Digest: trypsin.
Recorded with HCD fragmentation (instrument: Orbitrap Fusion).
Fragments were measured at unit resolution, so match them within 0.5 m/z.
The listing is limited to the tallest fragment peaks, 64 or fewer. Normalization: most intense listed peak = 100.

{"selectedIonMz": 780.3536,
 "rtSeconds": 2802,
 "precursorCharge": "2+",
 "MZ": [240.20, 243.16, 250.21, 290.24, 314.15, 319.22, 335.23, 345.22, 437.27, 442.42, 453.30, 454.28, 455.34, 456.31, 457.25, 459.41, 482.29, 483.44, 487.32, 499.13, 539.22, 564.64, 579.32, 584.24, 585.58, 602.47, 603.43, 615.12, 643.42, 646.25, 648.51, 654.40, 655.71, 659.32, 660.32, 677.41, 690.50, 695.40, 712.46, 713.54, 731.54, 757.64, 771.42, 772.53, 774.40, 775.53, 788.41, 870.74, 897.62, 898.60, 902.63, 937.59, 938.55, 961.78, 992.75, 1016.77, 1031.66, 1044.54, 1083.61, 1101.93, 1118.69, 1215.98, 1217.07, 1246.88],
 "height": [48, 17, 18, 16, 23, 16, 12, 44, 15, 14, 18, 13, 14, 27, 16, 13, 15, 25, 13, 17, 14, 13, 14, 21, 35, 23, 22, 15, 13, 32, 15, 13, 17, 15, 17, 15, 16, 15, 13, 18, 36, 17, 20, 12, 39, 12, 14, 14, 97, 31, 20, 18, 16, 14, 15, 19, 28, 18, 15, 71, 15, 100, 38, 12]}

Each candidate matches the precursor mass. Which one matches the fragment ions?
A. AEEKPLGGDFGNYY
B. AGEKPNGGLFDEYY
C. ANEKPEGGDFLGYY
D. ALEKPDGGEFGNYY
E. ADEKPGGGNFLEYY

(D)
Number of matched b and y ions: 6 for A, 4 for B, 4 for C, 12 for D and 5 for E.

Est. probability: 98%
Marked peaks: b9+ 897.62, y2+ 345.22, y6-H2O+ 774.40, b9+ iso1 898.60, b3+ 314.15, precursor-H2O++ 771.42, b10+ 1044.54, y10+ 1118.69, b11-H2O+ 1083.61, b4+ 442.42, y3+ 459.41, b6+ 654.40, y6-H2O+ iso1 775.53